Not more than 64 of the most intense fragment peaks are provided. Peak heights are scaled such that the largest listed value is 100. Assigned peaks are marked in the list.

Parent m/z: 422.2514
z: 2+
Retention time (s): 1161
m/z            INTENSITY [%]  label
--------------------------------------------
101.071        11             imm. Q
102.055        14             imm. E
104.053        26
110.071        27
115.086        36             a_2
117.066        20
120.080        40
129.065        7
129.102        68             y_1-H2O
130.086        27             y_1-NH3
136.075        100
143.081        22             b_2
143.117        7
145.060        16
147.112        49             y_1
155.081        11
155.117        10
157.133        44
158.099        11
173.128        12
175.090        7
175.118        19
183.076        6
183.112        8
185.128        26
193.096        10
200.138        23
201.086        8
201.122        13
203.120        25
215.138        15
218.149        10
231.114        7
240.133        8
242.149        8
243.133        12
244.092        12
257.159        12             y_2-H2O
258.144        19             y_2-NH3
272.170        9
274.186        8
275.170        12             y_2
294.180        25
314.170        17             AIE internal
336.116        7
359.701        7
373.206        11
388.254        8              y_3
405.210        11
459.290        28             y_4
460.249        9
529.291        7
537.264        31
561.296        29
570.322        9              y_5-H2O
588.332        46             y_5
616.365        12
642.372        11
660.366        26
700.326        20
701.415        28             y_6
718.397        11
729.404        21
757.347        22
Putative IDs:
1) AAIEALQK (confidence 99%)
Theoretical neutral mass: 842.4862 Da
Mass error: +2.5 ppm
Share of listed intensity explained: 33%
Protein match: Coiled-coil domain-containing protein 63-like (LOC116296549, A0A6P8HYH2)
Residues: 54-61
Measured neutral mass: 842.488 Da

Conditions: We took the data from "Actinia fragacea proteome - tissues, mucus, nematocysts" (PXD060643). Organism: Actinia fragacea. Conditions of this sample: extract: SDT buffer protein extract, trypsin digest. For digestion, trypsin was used. MS/MS acquired on Q Exactive HF.